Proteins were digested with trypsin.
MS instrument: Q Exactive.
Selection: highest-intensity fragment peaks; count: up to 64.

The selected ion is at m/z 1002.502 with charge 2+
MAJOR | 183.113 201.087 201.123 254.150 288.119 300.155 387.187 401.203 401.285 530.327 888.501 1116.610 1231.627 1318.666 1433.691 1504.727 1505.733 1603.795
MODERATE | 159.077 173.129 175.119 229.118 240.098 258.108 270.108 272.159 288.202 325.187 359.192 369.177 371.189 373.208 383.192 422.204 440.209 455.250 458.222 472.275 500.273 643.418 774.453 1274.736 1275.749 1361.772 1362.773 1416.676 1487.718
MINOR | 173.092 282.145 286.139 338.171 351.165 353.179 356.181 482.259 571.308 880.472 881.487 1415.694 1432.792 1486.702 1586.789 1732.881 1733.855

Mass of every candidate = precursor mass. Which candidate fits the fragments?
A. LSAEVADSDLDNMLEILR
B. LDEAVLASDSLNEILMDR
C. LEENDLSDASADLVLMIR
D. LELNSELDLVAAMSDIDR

A, i.e. LSAEVADSDLDNMLEILR.

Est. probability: 0.99
Fragment ions: internal SA at 159.08, internal AE-CO at 173.09, a2+ at 173.13, y1+ at 175.12, b2-H2O+ at 183.11, internal AE at 201.09, b2+ at 201.12, internal EV at 229.12, b3-H2O+ at 254.15, internal SAE-H2O at 270.11, b3+ at 272.16, internal AEV-H2O at 282.15, internal VAD at 286.14, internal SAE at 288.12, y2+ at 288.20, internal AEV at 300.16, a4+ at 373.21, b4-H2O+ at 383.19, internal SAEV at 387.19, b4+ at 401.20, y3+ at 401.29, a5+ at 472.28, b5-H2O+ at 482.26, b5+ at 500.27, y4+ at 530.33, b6+ at 571.31, y5+ at 643.42, y6+ at 774.45, y7+ at 888.50, y9+ at 1116.61, y10+ at 1231.63, y11+ at 1318.67, y12-H2O+ at 1415.69, y12-NH3+ at 1416.68, y12+ at 1433.69, y13-H2O+ at 1486.70, y13-NH3+ at 1487.72, y13+ at 1504.73, y13+ isotope at 1505.73, y14-NH3+ at 1586.79, y14+ at 1603.80
Probable second peptide in the scan: EQLSLASPALLSLYEQLK [z=2] - b2+ at 258.11, b3+ at 371.19, b4+ at 458.22, y7+ at 880.47, y11+ at 1274.74, y12+ at 1361.77